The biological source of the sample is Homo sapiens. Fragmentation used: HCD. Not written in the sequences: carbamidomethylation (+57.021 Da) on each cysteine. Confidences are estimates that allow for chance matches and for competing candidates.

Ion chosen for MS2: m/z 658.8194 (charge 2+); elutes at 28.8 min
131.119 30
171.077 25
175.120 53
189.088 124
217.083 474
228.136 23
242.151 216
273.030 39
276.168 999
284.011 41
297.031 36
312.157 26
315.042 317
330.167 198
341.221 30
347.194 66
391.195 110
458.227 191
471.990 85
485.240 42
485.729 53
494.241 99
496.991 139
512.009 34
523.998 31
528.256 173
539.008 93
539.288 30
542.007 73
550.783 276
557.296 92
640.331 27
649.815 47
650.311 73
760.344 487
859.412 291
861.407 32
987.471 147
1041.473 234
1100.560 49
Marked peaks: y1+ +R (175.120), y2+ +T (276.168), y3+ +D (391.195), y4+ +H (528.256), y6+ +TM (760.344), y7+ +V (859.412), y8+ +Q (987.471), y8++ (494.241), y9+ +L (1100.560), y9++ (550.783), b2+ +SE (217.083), b3+ +L (330.167), b4+ +Q (458.227), b5+ +V (557.296), b9+ (1041.473), y8-NH3++ (485.729), b3-H2O+ (312.157), b5-H2O+ (539.288), b6-H2O+ (640.331), a2+ (189.088), prec-H2O++ (649.815), prec-NH3++ (650.311), int. QV (228.136), int. LQ (242.151), int. LQV (341.221)
What it could be:
- SELQVTMHDTR, 99%
Formula: C53H89N17O20S
Theoretical neutral mass: 1315.6190 Da
Precursor error: +3.9 ppm
Protein match: Basal cell adhesion molecule (BCAM, P50895)
Protein positions: 86-96
Precursor neutral mass: 1315.624 Da